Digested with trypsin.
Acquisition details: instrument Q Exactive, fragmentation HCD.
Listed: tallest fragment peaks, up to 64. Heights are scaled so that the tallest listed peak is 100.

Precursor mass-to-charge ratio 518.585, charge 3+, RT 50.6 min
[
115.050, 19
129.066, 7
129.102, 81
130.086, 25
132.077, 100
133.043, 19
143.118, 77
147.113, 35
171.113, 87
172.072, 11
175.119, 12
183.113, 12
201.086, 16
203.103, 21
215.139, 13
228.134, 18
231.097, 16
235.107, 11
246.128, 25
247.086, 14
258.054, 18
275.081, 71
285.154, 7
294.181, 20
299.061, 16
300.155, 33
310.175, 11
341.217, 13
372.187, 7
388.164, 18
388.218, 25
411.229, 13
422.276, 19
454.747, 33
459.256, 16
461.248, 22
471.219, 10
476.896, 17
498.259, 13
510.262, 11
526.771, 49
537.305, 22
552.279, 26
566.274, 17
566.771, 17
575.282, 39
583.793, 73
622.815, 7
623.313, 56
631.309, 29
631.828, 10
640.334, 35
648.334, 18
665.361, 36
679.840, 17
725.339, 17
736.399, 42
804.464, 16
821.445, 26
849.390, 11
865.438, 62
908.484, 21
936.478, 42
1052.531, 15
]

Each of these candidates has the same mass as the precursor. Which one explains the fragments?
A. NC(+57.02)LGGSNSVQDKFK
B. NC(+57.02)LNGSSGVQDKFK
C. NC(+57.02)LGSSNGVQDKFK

B: NC(+57.02)LNGSSGVQDKFK.

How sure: 99%
What each peak is: 147.113 (y1) | 294.181 (y2) | 422.276 (y3) | 537.305 (y4) | 665.361 (y5) | 821.445 (y7) | 411.229 (y7++) | 908.484 (y8) | 454.747 (y8++) | 498.259 (y9++) | 1052.531 (y10) | 526.771 (y10++) | 583.793 (y11++) | 640.334 (y12++) | 275.081 (b2) | 388.164 (b3) | 129.102 (y1-H2O) | 130.086 (y1-NH3) | 648.334 (y5-NH3) | 575.282 (y11-NH3++) | 631.828 (y12-NH3++) | 258.054 (b2-NH3) | 247.086 (a2) | 285.154 (internal LNG) | 372.187 (internal QDK) | 133.043 (imm. C(cam))